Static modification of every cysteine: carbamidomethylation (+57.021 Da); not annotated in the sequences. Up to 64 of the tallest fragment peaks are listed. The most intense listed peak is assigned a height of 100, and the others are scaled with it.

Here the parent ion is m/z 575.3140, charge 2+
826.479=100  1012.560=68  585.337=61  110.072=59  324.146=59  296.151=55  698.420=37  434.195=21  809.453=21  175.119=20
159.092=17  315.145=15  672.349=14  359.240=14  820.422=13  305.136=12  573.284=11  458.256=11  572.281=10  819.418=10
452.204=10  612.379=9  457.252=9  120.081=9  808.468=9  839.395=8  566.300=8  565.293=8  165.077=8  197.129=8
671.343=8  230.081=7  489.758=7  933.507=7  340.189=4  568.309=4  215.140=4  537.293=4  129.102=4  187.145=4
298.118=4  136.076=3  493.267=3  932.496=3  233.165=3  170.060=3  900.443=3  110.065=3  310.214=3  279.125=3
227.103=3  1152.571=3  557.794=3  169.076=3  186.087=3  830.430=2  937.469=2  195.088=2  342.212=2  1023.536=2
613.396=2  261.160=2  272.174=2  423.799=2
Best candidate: HWQIPELAR (prob. 0.99)
Protein match: Dual specificity protein kinase TTK (TTK, P33981); Neutral mass: 1148.613 Da
Identified fragments:
110.072: imm. H
159.092: imm. W
175.119: y1
227.103: internal PE
296.151: a2
315.145: internal WQ
324.146: b2
340.189: internal IPE
342.212: y3-NH3
359.240: y3
434.195: b3-H2O
452.204: b3
537.293: a4
565.293: b4
568.309: y5-NH3
585.337: y5
698.420: y6
808.468: y7-H2O
809.453: y7-NH3
826.479: y7
1012.560: y8

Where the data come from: This one is from Homo sapiens. Fragmentation mode: HCD.